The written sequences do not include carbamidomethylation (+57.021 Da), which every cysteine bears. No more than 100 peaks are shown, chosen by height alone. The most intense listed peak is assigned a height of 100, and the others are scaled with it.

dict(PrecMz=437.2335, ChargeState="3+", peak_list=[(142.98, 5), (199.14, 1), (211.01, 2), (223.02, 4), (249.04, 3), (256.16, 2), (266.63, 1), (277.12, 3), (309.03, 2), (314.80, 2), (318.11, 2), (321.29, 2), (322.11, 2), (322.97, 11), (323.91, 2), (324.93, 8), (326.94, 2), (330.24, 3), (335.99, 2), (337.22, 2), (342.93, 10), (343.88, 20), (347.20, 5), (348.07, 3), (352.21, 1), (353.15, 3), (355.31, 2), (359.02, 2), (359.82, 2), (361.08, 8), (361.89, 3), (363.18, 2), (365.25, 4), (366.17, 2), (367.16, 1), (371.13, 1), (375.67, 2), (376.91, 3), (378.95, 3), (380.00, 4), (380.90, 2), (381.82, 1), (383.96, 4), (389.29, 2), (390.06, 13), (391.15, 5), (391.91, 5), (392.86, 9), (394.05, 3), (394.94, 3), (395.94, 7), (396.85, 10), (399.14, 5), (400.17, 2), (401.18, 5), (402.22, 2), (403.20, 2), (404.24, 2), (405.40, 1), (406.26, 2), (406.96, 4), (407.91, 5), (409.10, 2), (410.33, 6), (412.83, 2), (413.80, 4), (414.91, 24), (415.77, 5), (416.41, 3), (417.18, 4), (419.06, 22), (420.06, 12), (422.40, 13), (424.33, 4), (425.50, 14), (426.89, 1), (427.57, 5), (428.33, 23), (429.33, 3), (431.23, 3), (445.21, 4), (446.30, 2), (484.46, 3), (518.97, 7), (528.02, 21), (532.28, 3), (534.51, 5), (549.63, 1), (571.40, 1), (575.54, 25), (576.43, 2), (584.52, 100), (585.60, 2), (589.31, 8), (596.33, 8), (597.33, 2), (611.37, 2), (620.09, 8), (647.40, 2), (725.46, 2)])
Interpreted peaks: 445.21 (y4) | 532.28 (y5) | 589.31 (y6) | 528.02 (y10^2) | 584.52 (y11^2) | 256.16 (b3) | 428.33 (y4-NH3) | 575.54 (y11-H2O^2) | 342.93 (y7-H2O^2 or b4) | 390.06 (b8^2 or y11^3) | 429.33 (y4-NH3 13C) | 446.30 (y4 13C)
Candidates:
1. AALSHQLGSPSNK - 0.99
PTMs: none
Error: +0.0 ppm
Backbone bonds with an ion: 5 of 12
Source protein: Sal-like protein 4 (Sall4, Q8BX22)
Measured neutral mass: 1308.679 Da
Stretches of unproven order: S4-L7, P10-K13

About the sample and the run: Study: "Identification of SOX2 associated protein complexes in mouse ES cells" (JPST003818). Source organism: Mus musculus. Whole-cell extracts; tandem affinity purification with anti-Flag M2 then anti-HA agarose; SDS-PAGE with silver staining; band excision; LC-MS/MS on LTQ Orbitrap Velos Pro. Conditions of this sample: strain: E14 embryonic stem cells; material: whole-cell extract; genotype: stable expression of Flag-HA-tagged SOX2; treatment: pull-down bait: Flag-HA-SOX2; extract: tandem affinity purification (anti-Flag M2, anti-HA), SDS-PAGE gel band. The proteins had been digested by trypsin. The mass spectrometer used for acquisition was LTQ Orbitrap Velos Pro. Fragment m/z values are accurate only to about 0.5.